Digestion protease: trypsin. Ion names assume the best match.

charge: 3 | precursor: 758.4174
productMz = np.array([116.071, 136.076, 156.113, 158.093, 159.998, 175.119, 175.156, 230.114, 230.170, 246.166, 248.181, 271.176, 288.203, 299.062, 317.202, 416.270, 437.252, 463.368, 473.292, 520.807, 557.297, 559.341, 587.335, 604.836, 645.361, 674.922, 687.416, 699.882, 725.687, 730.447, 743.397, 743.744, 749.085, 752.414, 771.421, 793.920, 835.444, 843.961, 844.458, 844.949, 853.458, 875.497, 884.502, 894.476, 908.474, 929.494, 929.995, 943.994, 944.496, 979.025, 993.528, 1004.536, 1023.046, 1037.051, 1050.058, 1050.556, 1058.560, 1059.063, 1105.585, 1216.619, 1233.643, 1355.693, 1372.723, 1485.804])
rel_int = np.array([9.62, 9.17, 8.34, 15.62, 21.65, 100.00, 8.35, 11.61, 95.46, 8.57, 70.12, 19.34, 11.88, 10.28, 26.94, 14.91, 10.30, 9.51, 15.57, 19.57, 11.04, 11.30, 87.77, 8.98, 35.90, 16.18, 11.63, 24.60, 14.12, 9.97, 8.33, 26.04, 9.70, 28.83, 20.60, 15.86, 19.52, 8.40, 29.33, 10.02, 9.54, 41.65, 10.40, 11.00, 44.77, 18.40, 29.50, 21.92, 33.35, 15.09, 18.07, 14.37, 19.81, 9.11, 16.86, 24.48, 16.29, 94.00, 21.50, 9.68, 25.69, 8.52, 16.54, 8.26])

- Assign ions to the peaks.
  175.119 y1 +R, 288.203 y2 +I, 687.416 y6, 875.497 y8 +ST, 1004.536 y9 +E, 1105.585 y10 +T, 1233.643 y11 +Q, 843.961 y15^2+, 929.494 y17^2+ +GN, 979.025 y18^2+ +V, 317.202 b1 +(tmt)-S, 416.270 b2 +V, 473.292 b3 +G, 587.335 b4 +N, 771.421 b6 +PS, 884.502 b7 +I, 520.807 b8^2+ +R, 699.882 b11^2+ +QTE, 743.397 b12^2+ +S, 793.920 b13^2+ +T, 908.474 b15^2+ +TQ, 943.994 b16^2+ +A, 993.528 b17^2+ +V, 158.093 y1-NH3, 271.176 y2-NH3, 1216.619 y11-NH3, 1372.723 y12-NH3, 835.444 b14-H2O^2+, 559.341 a4, 752.414 p-H2O^3+, 230.114 int QT, 230.170 intact tag, 929.995 y17^2+ iso1, 944.496 b16^2+ iso1

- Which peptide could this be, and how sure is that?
  (tmt)-SVGNPSIRQTESTTQAVIR
Confidence: confident, 99%
Other possibilities: none close

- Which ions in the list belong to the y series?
  y1, y2, y6, y8, y9, y10, y11, y15, y17 and y18.

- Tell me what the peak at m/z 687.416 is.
  Identity of m/z 687.416: y6 - the last 6 residues (TQAVIR), charge 1+.

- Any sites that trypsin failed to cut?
  1; cleavage was missed after R8.